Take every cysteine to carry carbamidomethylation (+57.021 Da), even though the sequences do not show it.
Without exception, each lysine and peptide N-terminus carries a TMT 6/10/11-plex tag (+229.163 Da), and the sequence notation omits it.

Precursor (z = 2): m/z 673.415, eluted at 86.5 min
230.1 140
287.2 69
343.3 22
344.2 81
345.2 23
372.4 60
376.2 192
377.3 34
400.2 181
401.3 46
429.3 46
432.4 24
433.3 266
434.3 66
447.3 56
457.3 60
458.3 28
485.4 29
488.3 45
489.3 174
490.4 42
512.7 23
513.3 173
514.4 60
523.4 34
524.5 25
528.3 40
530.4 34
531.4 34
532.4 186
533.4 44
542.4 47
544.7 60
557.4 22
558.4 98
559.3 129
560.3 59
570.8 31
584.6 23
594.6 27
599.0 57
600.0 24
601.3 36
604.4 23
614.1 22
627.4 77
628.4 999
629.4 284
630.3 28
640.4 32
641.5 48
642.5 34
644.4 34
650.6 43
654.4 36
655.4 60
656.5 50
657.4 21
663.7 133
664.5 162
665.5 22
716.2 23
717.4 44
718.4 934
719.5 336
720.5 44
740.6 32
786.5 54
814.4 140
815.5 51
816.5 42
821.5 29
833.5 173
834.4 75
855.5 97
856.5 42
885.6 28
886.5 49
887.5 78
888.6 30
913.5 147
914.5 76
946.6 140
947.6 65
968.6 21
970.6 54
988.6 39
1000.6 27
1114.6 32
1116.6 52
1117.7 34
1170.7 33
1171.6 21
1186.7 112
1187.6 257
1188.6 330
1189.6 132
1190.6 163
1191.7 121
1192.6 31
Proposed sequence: GLLDWVGK
How sure: 99%
Modified residues: only the fixed ones; Monoisotopic mass: 1344.8171 Da; Intensity explained: 53%; Cleavages seen: 7 of 7; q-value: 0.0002; Protein: Nitrogen assimilation regulatory protein (Synpcc7942_1527, Q31N12); Protein's organism: Synechococcus elongatus; Measured neutral mass: 1344.815 Da; Order taken from the database: none
Identified fragments: 376.2 -> y(1) +K, 433.3 -> y(2) +G, 532.4 -> y(3) +V, 718.4 -> y(4) +W, 833.5 -> y(5) +D, 946.6 -> y(6) +L, 287.2 -> b(1) +G, 400.2 -> b(2) +L, 513.3 -> b(3) +L, 628.4 -> b(4) +D, 814.4 -> b(5) +W, 913.5 -> b(6) +V, 970.6 -> b(7) +G, 372.4 -> a(2), 485.4 -> a(3), 664.5 -> parent-H2O(2+), 377.3 -> y(1) 13C, 401.3 -> b(2) 13C, 434.3 -> y(2) 13C, 533.4 -> y(3) 13C, 629.4 -> b(4) 13C, 719.5 -> y(4) 13C, 834.4 -> y(5) 13C, 914.5 -> b(6) 13C, 947.6 -> y(6) 13C

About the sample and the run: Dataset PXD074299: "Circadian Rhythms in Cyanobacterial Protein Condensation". Sample: Synechococcus elongatus PCC 7942 = FACHB-805. The study asks how the circadian clock controls glycogen metabolism in the cyanobacterium Synechococcus elongatus PCC 7942, focusing on rhythmic condensation of glycogen synthase GlgA. Cells collected at dawn and dusk were separated into insoluble pellet and soluble supernatant fractions, and their proteomes were compared by TMT-labelled quantitative proteomics. Experimental condition: strain: PCC 7942; time: dusk; extract: insoluble pellet fraction. Digested with trypsin. For these measurements the instrument was Orbitrap Fusion Lumos and fragmentation was done by CID. Fragment m/z values are accurate only to about 0.5.